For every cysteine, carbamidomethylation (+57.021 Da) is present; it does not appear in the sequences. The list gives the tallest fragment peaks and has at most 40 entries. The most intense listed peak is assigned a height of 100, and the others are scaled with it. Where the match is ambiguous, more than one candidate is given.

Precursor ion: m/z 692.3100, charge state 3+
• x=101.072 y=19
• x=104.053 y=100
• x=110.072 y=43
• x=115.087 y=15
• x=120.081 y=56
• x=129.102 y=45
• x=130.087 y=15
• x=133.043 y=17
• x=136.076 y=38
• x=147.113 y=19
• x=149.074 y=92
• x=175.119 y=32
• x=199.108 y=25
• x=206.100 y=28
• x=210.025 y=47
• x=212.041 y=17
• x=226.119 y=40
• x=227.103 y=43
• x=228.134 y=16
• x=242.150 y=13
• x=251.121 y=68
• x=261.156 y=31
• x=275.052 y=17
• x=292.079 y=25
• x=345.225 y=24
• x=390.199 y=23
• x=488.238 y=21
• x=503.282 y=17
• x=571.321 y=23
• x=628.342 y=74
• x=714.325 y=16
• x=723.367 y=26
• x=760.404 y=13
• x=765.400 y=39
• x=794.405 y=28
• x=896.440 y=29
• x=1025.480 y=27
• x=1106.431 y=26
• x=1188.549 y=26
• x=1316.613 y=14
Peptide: MCPQLQ[Deamidated]QYEMHGPEGLR, probability 45%; alternatively MCPQ[Deamidated]LQQYEMHGPEGLR, probability 45%; alternatively MCPQLQQ[Deamidated]YEMHGPEGLR, probability 5%
Protein match: Alpha-2-macroglobulin (A2M, P01023)
Organism: Homo sapiens
Neutral mass: 2073.908 Da
Assignments for the first candidate: 101.072: Q immonium | 104.053: M immonium | 110.072: H immonium | 133.043: C(cam) immonium | 136.076: Y immonium | 175.119: y1 | 292.079: b2 | 345.225: y3 | 571.321: y5 | 628.342: y6 | 714.325: y12-H2O++ | 765.400: y7 | 896.440: y8 | 1025.480: y9 | 1188.549: y10 | 1316.613: y11

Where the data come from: Sampled organism(s): Homo sapiens. Sample conditions: material: PBMC culture supernatant; treatment: inflammatory stimulation plus dexamethasone; method: Q Exactive LC-MS/MS. Protease: trypsin. The spectra were recorded with HCD fragmentation.